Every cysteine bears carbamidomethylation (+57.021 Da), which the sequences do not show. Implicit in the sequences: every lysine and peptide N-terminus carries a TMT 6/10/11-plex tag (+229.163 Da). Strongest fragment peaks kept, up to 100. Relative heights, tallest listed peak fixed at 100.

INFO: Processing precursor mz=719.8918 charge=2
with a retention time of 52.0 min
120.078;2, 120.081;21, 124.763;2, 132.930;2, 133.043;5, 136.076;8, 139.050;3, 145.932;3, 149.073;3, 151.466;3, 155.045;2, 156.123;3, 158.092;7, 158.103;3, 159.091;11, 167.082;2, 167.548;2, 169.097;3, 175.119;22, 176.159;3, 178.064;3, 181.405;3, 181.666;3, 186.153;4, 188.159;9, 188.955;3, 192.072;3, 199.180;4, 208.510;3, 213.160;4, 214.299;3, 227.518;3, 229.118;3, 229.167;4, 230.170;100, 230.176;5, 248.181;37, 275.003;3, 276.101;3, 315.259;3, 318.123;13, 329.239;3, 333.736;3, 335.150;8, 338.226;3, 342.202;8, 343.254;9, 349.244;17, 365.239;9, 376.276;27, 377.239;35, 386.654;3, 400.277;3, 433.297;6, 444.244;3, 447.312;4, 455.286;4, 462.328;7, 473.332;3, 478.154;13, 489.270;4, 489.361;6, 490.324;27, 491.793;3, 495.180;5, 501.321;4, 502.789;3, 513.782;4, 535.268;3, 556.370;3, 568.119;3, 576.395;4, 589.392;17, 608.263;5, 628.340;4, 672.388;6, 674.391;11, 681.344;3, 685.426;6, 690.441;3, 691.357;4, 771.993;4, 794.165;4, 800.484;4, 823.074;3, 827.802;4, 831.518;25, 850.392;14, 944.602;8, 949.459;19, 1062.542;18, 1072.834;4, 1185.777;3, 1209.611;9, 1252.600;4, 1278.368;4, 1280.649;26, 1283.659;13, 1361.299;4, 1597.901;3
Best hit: FIVEIICCR
Probability: 99%
PTMs: only the fixed ones; Theoretical neutral mass: 1437.7675 Da; Backbone bonds with an ion: 7 of 8; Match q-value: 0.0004; Organism: Rattus norvegicus; Neutral mass: 1437.769 Da
Ion assignments:
  120.08 immonium F
  133.04 immonium C(cam)
  158.09 y1-NH3
  175.12 y1
  230.17 whole tag
  318.12 y2-NH3
  335.15 y2
  342.20 int(IVE)
  349.24 a1
  377.24 b1
  455.29 int(IVEI)
  462.33 a2
  478.15 y3-NH3
  490.32 b2
  495.18 y3
  589.39 b3
  608.26 y4
  831.52 b5
  850.39 y6
  944.60 b6
  949.46 y7
  1062.54 y8

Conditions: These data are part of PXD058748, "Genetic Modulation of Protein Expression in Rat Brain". The sample is from Rattus norvegicus. Experimental condition: material: whole brain. Peptides were generated by digestion with trypsin. The mass spectrometer used was Orbitrap Fusion, with HCD as the fragmentation method.